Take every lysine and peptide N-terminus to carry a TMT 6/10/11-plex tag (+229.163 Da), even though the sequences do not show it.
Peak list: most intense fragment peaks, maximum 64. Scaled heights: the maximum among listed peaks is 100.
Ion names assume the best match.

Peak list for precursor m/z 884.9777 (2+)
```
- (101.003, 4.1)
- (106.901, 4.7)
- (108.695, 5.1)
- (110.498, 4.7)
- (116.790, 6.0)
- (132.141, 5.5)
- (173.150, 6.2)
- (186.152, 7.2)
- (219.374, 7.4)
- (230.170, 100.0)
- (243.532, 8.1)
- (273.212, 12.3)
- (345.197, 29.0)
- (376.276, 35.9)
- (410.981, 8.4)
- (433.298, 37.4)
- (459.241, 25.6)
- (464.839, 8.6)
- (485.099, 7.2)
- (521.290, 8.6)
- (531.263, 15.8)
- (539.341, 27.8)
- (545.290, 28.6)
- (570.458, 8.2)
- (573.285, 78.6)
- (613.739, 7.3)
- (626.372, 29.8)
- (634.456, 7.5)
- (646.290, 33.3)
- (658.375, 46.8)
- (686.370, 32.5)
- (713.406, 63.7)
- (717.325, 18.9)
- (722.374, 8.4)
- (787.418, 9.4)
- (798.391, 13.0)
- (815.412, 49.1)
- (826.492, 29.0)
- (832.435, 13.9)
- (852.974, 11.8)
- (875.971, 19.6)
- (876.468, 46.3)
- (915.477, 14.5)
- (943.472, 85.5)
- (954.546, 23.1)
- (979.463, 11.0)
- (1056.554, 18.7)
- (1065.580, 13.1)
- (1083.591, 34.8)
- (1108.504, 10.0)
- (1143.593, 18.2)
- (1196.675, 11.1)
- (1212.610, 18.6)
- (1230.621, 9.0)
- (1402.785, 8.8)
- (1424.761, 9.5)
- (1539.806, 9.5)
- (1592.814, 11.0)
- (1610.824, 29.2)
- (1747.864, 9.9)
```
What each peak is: [(376.28, "y1 +K"), (539.34, "y2 +Y"), (626.37, "y3 +S"), (713.41, "y4 +S"), (826.49, "y5 +I"), (954.55, "y6 +Q"), (1083.59, "y7 +E"), (1196.68, "y8 +I"), (1424.76, "y10 +NN"), (345.20, "b1 +D"), (459.24, "b2 +N"), (573.29, "b3 +N"), (686.37, "b4 +I"), (815.41, "b5 +E"), (943.47, "b6 +Q"), (1056.55, "b7 +I"), (1143.59, "b8 +S"), (1230.62, "b9 +S"), (1065.58, "y7-H2O"), (798.39, "b5-NH3"), (1212.61, "b9-H2O"), (545.29, "a3"), (658.38, "a4"), (787.42, "a5"), (915.48, "a6"), (875.97, "prec-H2O^2"), (876.47, "prec-NH3^2"), (230.17, "intact tag")]
Top candidate: DNNIEQISSYK - secure, 99%
Molecular formula: C71[13C]8H127N17[15N]2O26
Calculated monoisotopic mass: 1767.9409 Da
Precursor error: -0.0 ppm
Matched intensity: 72%
Bond coverage: 10 of 10
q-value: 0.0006
Protein: Keratin, type I cytoskeletal 10 (KRT10, P13645)
Residues: 352-362
Species: Homo sapiens
Cleavage: one end was not made by the enzyme
Residues the ladder does not order: none

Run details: The sample was prepared from Canis lupus familiaris. Sample details: strain: MDCK-II. The digest was prepared with trypsin. Source instrument: Orbitrap Fusion Lumos.